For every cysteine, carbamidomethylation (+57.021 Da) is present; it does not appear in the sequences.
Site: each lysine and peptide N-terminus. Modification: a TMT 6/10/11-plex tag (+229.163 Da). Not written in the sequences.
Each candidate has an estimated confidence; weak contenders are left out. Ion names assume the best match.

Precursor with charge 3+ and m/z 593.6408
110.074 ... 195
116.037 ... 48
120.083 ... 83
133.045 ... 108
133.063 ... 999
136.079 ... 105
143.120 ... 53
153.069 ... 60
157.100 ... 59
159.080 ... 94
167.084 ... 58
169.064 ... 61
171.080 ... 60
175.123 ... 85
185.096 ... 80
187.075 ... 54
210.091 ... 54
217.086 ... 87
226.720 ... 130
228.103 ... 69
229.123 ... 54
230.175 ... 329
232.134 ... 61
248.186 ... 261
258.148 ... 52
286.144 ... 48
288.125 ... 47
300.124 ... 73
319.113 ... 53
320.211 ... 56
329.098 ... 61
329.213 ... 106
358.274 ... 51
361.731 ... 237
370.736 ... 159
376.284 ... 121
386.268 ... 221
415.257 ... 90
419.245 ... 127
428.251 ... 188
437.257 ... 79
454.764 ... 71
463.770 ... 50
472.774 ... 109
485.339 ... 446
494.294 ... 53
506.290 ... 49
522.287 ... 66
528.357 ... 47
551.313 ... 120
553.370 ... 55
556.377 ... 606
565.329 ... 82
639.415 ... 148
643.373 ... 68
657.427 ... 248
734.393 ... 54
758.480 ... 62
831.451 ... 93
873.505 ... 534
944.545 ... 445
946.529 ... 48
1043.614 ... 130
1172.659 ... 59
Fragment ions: y1 +N 133.063, y2 +V 232.134, b2 +GV 386.268, b3 +V 485.339, b4 +A 556.377, b5 +T 657.427, b6 +T 758.480, b7 +D 873.505, b8 +A 944.545, b9 +V 1043.614, b10 +E 1172.659, y1-NH3 116.037, b5-H2O 639.415, a2 358.274, int(GV) 157.100, int(TG) 159.080, int(DA) 187.075, int(TD) 217.086, int(VE) 229.123, int(TGV) 258.148, int(DAV) 286.144, int(TDA) 288.125, int(GCT) 319.113, C(cam) immonium 133.045, tag ion 230.175
Candidate sequences:
1. GVVATTDAVEGCTGVN, probability 99%
Calculated monoisotopic mass: 1777.8719 Da; Precursor mass error: +16.1 ppm; Matched intensity: 58%; Bonds covered: 11 of 15; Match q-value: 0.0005; Peptide ends: one end was not made by the enzyme; Order not shown by the fragments: G1-V2, G11-G14

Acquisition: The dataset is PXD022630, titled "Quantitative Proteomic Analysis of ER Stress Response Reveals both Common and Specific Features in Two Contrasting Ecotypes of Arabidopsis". The sample was sourced from Arabidopsis thaliana. Recorded for this sample: material: whole seedlings. Protease: trypsin. Mass spectrometer Q Exactive, fragmentation HCD.